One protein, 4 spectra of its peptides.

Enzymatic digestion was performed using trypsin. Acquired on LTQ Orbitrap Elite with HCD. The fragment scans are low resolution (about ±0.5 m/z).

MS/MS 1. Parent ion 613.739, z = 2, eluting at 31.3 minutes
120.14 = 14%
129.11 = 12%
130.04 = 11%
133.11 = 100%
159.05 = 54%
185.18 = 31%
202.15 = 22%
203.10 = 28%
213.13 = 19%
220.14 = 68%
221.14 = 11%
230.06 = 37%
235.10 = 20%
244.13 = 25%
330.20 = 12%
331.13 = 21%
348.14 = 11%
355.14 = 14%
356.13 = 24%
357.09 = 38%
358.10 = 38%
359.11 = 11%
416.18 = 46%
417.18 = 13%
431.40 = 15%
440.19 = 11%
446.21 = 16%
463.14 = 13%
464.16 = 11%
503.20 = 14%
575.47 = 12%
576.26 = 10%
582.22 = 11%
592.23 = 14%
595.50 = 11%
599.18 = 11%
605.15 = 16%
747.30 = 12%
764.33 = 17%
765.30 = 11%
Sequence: NDWSNFDQSN (99%)
Explained peaks: 120.14 imm F; 133.11 y1+; 159.05 imm W; 202.15 a2+ or y2-H2O+; 203.10 y2-NH3+; 213.13 b2-NH3+; 220.14 y2+; 230.06 b2+; 330.20 y3-H2O+; 331.13 y3-NH3+; 348.14 y3+; 416.18 b3+; 417.18 b3+ M+1; 446.21 y4-NH3+; 463.14 y4+; 503.20 b4+; 592.23 y5-H2O+; 599.18 b5-H2O+; 747.30 b6-NH3+; 764.33 b6+

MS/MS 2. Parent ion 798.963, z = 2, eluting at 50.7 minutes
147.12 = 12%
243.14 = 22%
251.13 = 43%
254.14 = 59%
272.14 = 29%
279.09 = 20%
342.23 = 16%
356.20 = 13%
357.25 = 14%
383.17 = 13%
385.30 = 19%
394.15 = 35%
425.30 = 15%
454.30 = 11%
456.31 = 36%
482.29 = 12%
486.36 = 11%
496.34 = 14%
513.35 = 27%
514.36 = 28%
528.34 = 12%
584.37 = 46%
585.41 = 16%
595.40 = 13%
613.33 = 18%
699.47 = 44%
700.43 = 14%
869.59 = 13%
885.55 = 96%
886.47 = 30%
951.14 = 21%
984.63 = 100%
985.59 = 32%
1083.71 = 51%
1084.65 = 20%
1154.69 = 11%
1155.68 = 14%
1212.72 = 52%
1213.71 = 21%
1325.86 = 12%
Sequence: ASLLEVVSVDAGPIVK (99%)
Explained peaks: 147.12 y1+; 254.14 b3-H2O+; 272.14 b3+; 342.23 y3-NH3+; 357.25 a4+; 385.30 b4+; 456.31 y4+; 486.36 a5+; 496.34 b5-H2O+ or y5-NH3+; 513.35 y5+; 514.36 b5+; 584.37 y6+; 595.40 b6-H2O+; 613.33 b6+; 699.47 y7+; 700.43 y7+ M+1; 885.55 y9+; 886.47 y9+ M+1; 984.63 y10+; 985.59 y10+ M+1; 1083.71 y11+; 1084.65 b11+; 1212.72 y12+; 1213.71 y12+ M+1; 1325.86 y13+

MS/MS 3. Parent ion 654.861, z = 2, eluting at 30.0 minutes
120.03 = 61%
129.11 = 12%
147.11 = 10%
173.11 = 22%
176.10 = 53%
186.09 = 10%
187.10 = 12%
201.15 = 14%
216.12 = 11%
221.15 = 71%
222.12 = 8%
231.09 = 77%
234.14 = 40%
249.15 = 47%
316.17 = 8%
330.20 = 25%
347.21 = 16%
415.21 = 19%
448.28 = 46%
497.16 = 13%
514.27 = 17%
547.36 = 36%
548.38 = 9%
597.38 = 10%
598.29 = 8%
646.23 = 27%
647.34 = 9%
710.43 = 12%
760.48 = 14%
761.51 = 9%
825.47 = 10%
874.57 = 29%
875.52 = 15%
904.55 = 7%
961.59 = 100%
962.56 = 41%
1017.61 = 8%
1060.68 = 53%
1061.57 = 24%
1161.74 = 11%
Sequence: FTVSNNVVTISK (99%)
Explained peaks: 129.11 y1-H2O+; 147.11 y1+; 216.12 y2-H2O+; 221.15 a2+; 231.09 b2-H2O+; 234.14 y2+; 249.15 b2+; 330.20 b3-H2O+ or y3-NH3+; 347.21 y3+; 448.28 y4+; 547.36 y5+; 548.38 y5+ M+1; 760.48 y7+; 761.51 y7+ M+1; 874.57 y8+; 875.52 y8+ M+1; 961.59 y9+; 1060.68 y10+; 1061.57 y10+ M+1; 1161.74 y11+

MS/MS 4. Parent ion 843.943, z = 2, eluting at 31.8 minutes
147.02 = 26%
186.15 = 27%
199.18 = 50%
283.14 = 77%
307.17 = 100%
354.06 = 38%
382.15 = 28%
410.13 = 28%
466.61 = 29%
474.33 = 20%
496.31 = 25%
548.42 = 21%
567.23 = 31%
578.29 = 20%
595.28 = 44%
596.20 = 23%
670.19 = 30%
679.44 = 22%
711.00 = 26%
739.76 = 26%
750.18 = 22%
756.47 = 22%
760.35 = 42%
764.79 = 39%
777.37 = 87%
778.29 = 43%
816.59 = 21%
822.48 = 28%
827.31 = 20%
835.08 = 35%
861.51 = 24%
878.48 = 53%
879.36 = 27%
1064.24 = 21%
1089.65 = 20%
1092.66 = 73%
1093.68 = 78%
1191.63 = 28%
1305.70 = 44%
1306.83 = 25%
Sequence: PANVNVTLTPNGNTFK (99%)
Explained peaks: 147.02 y1+; 283.14 b3+; 382.15 b4+; 496.31 b5+; 578.29 b6-NH3+; 595.28 b6+; 596.20 b6+ M+1; 679.44 b7-NH3+; 760.35 y14++ or y7-NH3+; 777.37 y7+; 778.29 y7+ M+1; 835.08 precursor-H2O++; 878.48 y8+; 879.36 y8+ M+1; 1092.66 y10+; 1191.63 y11+; 1305.70 y12+; 1306.83 y12+ M+1

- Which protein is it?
  Cellulosome anchoring protein cohesin region (Ccel_0728, B8I7V0, Ruminiclostridium cellulolyticum).